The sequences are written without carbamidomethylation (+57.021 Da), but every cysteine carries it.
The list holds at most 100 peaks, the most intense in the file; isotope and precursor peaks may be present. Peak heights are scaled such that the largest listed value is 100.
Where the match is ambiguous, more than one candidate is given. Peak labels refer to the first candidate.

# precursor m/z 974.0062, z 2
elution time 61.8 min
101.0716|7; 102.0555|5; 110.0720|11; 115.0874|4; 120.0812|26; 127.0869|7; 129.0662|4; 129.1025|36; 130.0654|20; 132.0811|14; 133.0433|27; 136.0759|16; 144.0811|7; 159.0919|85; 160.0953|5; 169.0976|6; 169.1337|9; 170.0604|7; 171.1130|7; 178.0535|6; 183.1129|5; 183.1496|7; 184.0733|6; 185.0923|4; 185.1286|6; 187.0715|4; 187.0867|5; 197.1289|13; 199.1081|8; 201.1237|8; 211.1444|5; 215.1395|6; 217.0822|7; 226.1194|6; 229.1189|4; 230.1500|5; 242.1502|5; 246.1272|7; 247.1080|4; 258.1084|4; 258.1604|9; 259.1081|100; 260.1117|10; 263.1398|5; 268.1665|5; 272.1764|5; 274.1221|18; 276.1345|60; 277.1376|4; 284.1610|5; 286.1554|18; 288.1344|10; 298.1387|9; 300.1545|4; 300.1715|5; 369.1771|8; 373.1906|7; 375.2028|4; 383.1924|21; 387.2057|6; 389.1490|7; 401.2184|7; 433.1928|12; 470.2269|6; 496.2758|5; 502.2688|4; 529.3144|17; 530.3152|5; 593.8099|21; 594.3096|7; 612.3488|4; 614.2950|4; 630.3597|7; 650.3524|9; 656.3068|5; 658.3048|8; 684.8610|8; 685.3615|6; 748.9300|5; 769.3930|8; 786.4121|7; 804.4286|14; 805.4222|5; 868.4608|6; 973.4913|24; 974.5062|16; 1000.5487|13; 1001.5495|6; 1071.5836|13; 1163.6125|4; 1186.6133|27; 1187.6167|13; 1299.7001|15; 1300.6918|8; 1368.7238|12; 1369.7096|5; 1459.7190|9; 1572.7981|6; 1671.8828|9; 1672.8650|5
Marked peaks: 276.1345: y2, 375.2028: y3, 230.1500: b2, 529.3144: b4, 630.3597: b5, 804.4286: b7, 1000.5487: b9, 1071.5836: b10, 1186.6133: b11, 593.8099: b11++, 1299.7001: b12, 650.3524: b12++, 1459.7190: b13, 1572.7981: b14, 1671.8828: b15, 612.3488: b5-H2O, 786.4121: b7-H2O, 268.1665: internal PVA, 284.1610: internal SPV, 300.1545: internal ADL, 373.1906: internal CLV, 383.1924: internal PVAD, 387.2057: internal LCL, 389.1490: internal DLC, 401.2184: internal TWI, 496.2758: internal PVADL, 502.2688: internal TWIT, 656.3068: internal PVADLC, 133.0433: imm C(cam), 159.0919: imm W, 160.0953: imm W isotope, 277.1376: y2 isotope, 530.3152: b4 isotope, 594.3096: b11++ isotope, 1001.5495: b9 isotope, 1187.6167: b11 isotope
Candidate: KTWITSSPVADLCLVWA - 0.99
Modified residues: only the fixed ones; Mass error: +0.3 ppm; Intensity explained: 42%; Bonds covered: 11 of 16; Measured neutral mass: 1945.998 Da; Order not fixed by the main ion series: K1-T2, W3-I4, P8-V9, W16-A17

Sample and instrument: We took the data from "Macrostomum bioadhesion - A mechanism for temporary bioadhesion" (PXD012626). Taxon: Macrostomum lignano. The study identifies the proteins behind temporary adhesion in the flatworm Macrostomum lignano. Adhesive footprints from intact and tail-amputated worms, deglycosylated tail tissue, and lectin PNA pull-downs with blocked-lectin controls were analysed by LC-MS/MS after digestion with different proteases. Recorded for this sample: strain: DV1; material: tail tissue; extract: deglycosylated. Enzymatic digestion was performed using Lys-N. Which instrument and fragmentation? Q Exactive and HCD.